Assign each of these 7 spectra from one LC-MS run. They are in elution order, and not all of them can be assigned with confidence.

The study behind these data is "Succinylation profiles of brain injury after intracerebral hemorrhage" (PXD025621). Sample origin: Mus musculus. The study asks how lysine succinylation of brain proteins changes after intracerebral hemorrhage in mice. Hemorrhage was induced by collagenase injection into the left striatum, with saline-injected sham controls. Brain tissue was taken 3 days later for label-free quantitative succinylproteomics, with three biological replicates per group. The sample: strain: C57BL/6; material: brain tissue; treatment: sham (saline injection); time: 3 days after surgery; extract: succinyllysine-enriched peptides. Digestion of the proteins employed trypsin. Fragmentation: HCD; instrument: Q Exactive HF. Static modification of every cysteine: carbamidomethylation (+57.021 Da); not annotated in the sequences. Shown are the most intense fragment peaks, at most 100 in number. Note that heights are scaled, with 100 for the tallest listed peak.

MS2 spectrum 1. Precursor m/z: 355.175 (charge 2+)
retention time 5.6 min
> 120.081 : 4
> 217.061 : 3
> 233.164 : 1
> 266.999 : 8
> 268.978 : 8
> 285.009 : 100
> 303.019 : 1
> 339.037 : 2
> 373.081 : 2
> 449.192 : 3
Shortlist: unidentified
Observed mass: 708.335 Da

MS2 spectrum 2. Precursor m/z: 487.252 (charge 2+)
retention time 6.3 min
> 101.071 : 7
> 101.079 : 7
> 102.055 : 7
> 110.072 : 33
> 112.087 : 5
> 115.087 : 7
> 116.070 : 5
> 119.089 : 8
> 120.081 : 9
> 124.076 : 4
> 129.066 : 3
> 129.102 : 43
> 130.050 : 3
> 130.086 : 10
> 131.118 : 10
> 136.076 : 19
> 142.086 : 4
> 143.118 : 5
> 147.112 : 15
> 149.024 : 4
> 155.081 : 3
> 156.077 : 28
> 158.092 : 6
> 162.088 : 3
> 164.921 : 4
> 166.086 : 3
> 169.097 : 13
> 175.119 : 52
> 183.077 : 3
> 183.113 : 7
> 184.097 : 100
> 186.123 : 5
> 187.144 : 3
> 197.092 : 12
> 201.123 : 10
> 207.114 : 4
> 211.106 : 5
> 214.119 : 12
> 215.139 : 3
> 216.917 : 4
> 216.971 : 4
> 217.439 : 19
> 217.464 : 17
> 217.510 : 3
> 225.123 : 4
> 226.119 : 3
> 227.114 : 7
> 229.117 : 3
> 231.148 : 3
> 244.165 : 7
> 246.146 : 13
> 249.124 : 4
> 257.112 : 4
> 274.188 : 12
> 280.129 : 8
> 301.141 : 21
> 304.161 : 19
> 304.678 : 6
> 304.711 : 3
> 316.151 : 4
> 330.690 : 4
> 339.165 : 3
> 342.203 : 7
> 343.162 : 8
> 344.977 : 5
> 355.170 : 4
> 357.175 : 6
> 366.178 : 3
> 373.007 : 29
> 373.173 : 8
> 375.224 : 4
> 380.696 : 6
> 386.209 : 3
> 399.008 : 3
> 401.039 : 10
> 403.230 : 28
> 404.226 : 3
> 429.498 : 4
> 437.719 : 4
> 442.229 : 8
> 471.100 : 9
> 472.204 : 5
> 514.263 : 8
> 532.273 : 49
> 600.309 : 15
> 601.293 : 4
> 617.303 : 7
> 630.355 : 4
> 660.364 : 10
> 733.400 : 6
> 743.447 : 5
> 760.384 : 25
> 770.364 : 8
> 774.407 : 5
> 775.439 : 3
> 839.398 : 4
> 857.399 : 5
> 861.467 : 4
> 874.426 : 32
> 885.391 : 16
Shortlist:
1. VNK(succ)EVER, 0.95
Chemical formula: C40H68N12O16 | Matched intensity: 28% | Species: Mus musculus | Observed mass: 972.489 Da
Assignments: immonium E at 102.055 | immonium R-NH3 at 112.087 | y1-NH3 at 158.092 | y1 at 175.119 | a2 at 186.123 | b2-NH3 at 197.092 | b2 at 214.119 | y2 at 304.161 | y5++ at 380.696 | y3 at 403.230 | y6++ at 437.719 | b3 at 442.229 | internal NK(succ)E at 472.204 | y4-H2O at 514.263 | y4 at 532.273 | y5 at 760.384 | y6-NH3 at 857.399 | y6 at 874.426

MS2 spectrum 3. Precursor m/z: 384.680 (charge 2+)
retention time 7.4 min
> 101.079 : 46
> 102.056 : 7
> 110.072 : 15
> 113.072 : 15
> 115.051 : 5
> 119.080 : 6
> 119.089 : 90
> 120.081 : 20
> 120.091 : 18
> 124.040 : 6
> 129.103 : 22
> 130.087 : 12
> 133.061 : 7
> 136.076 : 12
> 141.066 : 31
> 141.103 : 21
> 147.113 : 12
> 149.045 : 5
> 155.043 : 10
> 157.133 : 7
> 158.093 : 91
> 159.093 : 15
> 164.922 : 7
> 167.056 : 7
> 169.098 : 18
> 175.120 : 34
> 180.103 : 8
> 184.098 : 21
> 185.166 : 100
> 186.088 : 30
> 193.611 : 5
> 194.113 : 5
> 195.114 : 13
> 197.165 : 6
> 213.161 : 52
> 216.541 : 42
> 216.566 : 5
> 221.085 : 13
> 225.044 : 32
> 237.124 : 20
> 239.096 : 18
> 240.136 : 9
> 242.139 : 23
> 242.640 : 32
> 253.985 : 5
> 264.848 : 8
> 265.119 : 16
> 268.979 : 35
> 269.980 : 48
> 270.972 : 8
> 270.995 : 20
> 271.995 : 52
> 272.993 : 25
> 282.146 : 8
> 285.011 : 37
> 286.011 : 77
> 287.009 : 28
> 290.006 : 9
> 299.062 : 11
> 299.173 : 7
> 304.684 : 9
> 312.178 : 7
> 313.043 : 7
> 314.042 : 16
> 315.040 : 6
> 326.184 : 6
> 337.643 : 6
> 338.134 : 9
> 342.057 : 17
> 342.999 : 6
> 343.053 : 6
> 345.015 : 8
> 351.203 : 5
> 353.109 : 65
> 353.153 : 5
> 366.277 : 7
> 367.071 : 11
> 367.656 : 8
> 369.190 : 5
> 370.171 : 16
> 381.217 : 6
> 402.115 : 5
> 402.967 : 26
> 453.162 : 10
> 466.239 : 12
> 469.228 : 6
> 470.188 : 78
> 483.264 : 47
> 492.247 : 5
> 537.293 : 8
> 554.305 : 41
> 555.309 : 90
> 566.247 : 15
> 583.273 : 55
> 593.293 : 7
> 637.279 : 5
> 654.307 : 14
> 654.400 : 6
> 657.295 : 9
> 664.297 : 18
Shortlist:
1. NATGDYK, 0.25
Observed mass: 767.345 Da
Assignments: y1-H2O at 129.103 | y1-NH3 at 130.087 | immonium Y at 136.076 | y1 at 147.113 | a2 at 158.093 | b2 at 186.088 | y5-NH3 at 566.247 | y5 at 583.273 | y6-NH3 at 637.279 | y6 at 654.307

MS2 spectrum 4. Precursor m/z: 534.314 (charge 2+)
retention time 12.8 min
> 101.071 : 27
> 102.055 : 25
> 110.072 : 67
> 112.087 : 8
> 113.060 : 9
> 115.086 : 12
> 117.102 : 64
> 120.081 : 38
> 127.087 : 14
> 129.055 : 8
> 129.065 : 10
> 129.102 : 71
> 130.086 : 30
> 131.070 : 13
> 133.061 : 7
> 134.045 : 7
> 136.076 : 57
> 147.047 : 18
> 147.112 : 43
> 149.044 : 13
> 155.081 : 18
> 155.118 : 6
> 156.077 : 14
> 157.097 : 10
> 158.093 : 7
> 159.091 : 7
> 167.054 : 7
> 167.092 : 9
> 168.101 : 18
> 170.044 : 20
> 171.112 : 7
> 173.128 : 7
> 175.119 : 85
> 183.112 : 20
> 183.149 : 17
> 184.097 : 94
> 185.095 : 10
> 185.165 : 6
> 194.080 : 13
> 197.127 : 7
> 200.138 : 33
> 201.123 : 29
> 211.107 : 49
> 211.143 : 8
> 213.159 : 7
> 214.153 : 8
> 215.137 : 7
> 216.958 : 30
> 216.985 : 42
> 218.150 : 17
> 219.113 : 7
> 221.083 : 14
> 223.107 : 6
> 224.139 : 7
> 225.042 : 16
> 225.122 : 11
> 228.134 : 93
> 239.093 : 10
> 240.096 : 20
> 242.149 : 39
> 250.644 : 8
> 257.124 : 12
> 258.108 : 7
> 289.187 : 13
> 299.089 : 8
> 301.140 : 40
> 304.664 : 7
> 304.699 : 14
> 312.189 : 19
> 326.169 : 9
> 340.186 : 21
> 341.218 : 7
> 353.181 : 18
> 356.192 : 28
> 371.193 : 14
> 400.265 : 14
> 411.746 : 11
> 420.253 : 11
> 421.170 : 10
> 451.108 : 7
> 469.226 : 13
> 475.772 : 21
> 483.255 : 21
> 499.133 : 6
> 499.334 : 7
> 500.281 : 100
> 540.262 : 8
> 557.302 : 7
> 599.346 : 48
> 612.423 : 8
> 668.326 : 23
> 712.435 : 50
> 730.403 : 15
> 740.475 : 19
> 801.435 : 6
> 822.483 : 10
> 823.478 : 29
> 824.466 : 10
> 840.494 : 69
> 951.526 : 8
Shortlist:
1. VQQLVPK(succ)R, 0.90
Chemical formula: C47H82N14O14 | Matched intensity: 30% | Species: Mus musculus | Observed mass: 1066.613 Da
Assignments: immonium Q at 101.071 | immonium R-NH3 at 112.087 | y1-NH3 at 158.093 | y1 at 175.119 | a2 at 200.138 | b2-NH3 at 211.107 | b2 at 228.134 | internal QLV at 341.218 | b3 at 356.192 | y3-NH3 at 483.255 | y3 at 500.281 | y4 at 599.346 | y5 at 712.435 | y6 at 840.494 | y7-NH3 at 951.526

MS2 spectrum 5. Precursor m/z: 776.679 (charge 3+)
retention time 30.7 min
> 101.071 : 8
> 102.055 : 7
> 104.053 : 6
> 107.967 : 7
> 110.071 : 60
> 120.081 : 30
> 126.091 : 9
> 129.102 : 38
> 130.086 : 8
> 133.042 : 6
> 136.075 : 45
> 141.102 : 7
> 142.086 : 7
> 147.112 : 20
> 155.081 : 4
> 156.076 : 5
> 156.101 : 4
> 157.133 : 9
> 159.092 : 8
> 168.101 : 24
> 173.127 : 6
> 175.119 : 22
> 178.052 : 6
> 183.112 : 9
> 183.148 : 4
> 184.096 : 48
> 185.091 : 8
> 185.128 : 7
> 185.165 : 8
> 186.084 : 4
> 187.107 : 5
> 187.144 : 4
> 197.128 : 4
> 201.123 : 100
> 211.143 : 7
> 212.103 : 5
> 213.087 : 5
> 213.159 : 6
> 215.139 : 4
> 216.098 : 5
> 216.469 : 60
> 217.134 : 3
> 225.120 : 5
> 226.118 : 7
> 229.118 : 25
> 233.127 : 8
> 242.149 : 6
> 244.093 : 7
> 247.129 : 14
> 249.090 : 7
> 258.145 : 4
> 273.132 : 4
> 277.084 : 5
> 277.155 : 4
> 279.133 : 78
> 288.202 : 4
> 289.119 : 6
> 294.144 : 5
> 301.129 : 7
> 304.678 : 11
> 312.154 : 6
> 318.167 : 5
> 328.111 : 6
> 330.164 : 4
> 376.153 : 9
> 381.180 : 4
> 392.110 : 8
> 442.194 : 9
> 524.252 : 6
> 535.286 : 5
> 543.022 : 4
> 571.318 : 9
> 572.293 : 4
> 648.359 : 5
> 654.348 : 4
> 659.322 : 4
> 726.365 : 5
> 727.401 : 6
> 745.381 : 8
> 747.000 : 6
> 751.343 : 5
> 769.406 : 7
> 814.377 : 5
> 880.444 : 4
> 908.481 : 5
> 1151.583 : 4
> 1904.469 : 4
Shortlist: none found
Observed mass: 2327.015 Da

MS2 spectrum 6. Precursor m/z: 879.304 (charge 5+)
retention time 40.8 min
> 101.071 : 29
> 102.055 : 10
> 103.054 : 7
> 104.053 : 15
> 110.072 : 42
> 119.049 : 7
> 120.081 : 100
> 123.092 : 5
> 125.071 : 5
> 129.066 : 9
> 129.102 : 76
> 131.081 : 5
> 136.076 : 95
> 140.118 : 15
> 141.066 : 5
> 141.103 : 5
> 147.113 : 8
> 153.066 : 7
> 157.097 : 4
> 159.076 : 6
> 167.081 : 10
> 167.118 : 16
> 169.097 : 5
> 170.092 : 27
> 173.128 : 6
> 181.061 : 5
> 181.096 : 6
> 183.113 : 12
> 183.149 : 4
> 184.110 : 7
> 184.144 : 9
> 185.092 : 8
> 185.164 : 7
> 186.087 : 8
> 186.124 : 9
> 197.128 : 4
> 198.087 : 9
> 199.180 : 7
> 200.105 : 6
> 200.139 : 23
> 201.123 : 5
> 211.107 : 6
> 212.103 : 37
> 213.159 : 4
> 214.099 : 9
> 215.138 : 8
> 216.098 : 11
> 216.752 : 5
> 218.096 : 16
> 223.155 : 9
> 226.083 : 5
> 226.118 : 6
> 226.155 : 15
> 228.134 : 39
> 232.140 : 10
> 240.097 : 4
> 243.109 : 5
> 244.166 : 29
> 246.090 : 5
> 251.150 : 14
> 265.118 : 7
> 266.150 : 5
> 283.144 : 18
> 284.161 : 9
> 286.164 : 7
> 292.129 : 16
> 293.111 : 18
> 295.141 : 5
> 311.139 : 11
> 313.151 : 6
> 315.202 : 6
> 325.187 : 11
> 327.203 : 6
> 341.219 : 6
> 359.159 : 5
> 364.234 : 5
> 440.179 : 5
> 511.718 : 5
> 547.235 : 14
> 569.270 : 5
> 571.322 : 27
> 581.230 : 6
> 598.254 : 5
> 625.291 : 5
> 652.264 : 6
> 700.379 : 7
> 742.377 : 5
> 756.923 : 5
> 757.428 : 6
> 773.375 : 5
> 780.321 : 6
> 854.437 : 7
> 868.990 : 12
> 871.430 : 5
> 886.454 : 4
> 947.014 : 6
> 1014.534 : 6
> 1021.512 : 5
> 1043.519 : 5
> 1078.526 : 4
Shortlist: none found
Observed mass: 4391.484 Da

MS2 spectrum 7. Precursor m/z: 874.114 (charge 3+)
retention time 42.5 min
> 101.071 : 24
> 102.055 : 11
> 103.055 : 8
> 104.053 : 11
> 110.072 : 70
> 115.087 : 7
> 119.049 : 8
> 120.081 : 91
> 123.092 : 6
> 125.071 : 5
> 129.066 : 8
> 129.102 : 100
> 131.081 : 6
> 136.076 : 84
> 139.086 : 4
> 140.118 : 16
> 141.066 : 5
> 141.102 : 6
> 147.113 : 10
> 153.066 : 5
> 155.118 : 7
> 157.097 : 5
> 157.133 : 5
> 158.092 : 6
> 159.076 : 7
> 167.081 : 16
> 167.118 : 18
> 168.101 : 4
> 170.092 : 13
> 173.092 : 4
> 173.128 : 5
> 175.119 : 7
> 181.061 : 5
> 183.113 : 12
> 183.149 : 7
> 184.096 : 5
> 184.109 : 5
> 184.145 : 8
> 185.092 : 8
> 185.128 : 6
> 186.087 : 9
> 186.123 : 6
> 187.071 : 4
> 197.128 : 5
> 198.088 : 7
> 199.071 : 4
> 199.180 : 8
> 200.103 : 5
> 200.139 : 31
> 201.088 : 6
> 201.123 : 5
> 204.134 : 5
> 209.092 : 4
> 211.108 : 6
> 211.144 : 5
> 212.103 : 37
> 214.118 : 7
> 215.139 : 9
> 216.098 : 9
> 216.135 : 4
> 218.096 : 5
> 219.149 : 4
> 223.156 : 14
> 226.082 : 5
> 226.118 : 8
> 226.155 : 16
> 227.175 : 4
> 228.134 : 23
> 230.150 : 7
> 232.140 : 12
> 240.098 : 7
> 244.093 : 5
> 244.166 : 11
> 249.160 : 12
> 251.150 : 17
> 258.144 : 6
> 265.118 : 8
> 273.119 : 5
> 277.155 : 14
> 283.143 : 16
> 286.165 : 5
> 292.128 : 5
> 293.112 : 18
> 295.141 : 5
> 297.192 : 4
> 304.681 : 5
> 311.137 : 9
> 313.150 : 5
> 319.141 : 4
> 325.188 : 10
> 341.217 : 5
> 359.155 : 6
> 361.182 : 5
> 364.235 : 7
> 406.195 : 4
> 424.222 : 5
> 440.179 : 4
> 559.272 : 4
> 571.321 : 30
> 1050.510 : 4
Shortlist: unidentified
Observed mass: 2619.320 Da